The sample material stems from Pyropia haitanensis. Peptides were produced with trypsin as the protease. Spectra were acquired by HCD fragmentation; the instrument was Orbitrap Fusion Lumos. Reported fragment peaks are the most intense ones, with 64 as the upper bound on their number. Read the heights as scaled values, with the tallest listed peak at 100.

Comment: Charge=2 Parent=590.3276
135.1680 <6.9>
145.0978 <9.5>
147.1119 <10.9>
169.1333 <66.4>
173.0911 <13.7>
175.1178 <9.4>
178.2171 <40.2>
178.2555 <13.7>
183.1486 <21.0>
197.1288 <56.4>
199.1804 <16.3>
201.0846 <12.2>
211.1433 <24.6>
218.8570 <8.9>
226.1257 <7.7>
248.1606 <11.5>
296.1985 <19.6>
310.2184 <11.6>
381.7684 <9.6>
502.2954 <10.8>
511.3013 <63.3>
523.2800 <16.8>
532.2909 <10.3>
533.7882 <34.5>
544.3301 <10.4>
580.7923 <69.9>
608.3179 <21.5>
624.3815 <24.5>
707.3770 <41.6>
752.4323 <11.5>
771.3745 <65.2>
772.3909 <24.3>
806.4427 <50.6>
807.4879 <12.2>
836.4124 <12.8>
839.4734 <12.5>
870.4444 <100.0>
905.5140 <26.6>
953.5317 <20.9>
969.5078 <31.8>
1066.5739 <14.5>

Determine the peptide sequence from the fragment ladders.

The precursor is at m/z 590.3276, its charge is 2+, and its neutral mass is 1178.641 Da.

y ions, from the C-terminus, starting at water plus a proton (19.018):
y1 147.1119: +128.0941 = K
y2 248.1606: +101.0487 = T
y ion 608.3179: +360.1573 = an unread stretch
y ion 771.3745: +163.0566 = Y
y ion 870.4444: +99.0699 = V
y ion 969.5078: +99.0634 = V
y ion 1066.5739: +97.0661 = P
From the last y ion up to MH+: 113.07 = L/I

The b series goes from the N-terminus, and its starting value is a proton (1.007):
b2 211.1433: +210.1360 = a gap consistent with L/I + P
b3 310.2184: +99.0751 = V

So far the sequence reads LPVVY<gap 360.1573>TK, with masses in place of the unread parts. L stands for leucine or isoleucine, which have the same mass.

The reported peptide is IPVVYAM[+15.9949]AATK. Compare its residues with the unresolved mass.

360.1573 = AM[+15.9949]AA (calculated 360.147)
Whole peptide: calculated 1178.637 Da, measured 1178.641.

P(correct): 0.99
Assignments: y1 (147.11); a2 (183.15); b2 (211.14); y2 (248.16); internal PVV (296.20); b3 (310.22); y10^2 (533.79); y6 (608.32); y7-CH4SO (707.38); y7 (771.37); b7-H2O (772.39); y8-CH4SO (806.44); y8 (870.44); y9-CH4SO (905.51); y9 (969.51); y10 (1066.57)